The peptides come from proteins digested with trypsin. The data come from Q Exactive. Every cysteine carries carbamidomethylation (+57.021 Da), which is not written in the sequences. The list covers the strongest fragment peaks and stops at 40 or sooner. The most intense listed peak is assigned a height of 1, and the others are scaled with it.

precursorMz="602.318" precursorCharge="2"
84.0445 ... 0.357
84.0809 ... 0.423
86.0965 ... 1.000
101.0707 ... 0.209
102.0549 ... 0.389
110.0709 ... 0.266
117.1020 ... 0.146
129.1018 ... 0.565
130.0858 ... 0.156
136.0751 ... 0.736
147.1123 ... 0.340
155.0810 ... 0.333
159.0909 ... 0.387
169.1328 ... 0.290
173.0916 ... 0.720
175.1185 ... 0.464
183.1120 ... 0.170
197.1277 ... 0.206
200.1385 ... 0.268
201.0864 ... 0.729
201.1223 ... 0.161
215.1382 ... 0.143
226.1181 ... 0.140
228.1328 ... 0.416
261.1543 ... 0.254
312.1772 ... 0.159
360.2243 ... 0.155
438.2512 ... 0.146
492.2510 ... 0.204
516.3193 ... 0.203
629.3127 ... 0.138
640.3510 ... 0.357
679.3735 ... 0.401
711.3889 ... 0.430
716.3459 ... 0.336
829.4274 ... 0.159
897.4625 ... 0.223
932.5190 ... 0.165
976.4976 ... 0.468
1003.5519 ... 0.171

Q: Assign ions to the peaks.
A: 84.04 is imm(Q-NH3), 86.10 is imm(L/I), 101.07 is imm(Q), 110.07 is imm(H), 136.08 is imm(Y), 175.12 is y1, 200.14 is a2, 228.13 is b2, 492.25 is y4, 629.31 is y5, 716.35 is y6, 829.43 is y7, 976.50 is y8

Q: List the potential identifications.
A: VQFLSHGYPR (prob. 0.99)

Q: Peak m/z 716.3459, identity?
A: That peak, m/z 716.3459, is y6: the last 6 residues (SHGYPR), charge 1+.

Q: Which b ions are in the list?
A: b2.